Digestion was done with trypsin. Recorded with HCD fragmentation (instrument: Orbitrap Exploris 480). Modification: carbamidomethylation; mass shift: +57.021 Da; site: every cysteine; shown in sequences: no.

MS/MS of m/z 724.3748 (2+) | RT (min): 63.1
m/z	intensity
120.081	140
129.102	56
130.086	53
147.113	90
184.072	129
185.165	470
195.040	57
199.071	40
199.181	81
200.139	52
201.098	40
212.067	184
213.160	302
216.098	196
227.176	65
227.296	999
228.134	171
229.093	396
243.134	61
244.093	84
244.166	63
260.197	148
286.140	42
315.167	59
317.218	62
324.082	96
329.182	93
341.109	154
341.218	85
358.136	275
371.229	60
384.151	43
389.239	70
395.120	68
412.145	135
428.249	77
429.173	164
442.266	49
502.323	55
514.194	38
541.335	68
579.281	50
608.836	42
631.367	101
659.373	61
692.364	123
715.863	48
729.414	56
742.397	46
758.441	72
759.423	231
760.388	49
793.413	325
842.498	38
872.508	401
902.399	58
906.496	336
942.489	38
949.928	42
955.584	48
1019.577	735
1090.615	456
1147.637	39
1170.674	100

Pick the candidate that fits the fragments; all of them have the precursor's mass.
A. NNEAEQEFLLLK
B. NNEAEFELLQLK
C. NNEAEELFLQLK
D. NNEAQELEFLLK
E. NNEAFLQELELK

Selected: E, NNEAFLQELELK. b and y ions matched in the spectrum: 7 for A, 7 for B, 7 for C, 7 for D and 12 for E.

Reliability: 0.99
Explained peaks:
m/z 120.081: Imm-F
m/z 129.102: y1-H2O+
m/z 130.086: y1-NH3+
m/z 147.113: y1+
m/z 201.098: a2+
m/z 212.067: b2-NH3+
m/z 216.098: int(NE-CO)
m/z 229.093: b2+
m/z 243.134: int(EL)
m/z 244.093: int(NE)
m/z 260.197: y2+
m/z 341.109: b3-NH3+
m/z 358.136: b3+
m/z 371.229: y3-H2O+
m/z 389.239: y3+
m/z 412.145: b4-NH3+
m/z 428.249: y7-NH3++
m/z 429.173: b4+
m/z 502.323: y4+
m/z 631.367: y5+
m/z 715.863: p-NH3++
m/z 742.397: y6-NH3+
m/z 759.423: y6+
m/z 872.508: y7+
m/z 1019.577: y8+
m/z 1090.615: y9+